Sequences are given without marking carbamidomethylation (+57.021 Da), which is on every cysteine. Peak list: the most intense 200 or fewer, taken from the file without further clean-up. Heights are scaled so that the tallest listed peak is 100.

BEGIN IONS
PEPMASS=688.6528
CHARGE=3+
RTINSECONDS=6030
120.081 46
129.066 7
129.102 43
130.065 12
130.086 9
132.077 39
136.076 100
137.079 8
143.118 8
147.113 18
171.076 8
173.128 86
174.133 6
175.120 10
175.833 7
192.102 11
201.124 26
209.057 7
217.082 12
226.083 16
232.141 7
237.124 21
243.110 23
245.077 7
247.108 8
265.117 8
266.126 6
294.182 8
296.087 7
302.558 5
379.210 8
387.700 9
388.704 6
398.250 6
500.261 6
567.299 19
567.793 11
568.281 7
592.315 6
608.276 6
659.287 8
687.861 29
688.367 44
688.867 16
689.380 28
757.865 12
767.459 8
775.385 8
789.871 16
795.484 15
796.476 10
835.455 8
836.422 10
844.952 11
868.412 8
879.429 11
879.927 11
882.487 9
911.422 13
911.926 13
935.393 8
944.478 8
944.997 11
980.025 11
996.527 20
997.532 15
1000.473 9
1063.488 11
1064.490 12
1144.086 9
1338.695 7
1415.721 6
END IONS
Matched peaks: 120.081 -> imm. F; 129.102 -> y1-H2O; 130.086 -> y1-NH3; 147.113 -> y1; 226.083 -> b2-NH3; 243.110 -> b2; 294.182 -> y2; 659.287 -> y5; 757.865 -> y13-CH4SO^2+; 789.871 -> y13^2+; 879.429 -> y16-CH4SO^2+; 879.927 -> y16-CH4SO^2+ M+1; 911.422 -> y16^2+; 911.926 -> y16^2+ M+1; 935.393 -> y7; 1063.488 -> y8; 1064.490 -> y8 M+1
Interpretation: NQSGVSEDALKEFSM[+15.9949]MFK (55%); NQSGVSEDALKEFSMM[+15.9949]FK (30%)
These differ only in where the modification sits.
Neutral mass: 2062.937 Da

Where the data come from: Proteins were subjected to digestion with trypsin. Data were collected on Q Exactive HF.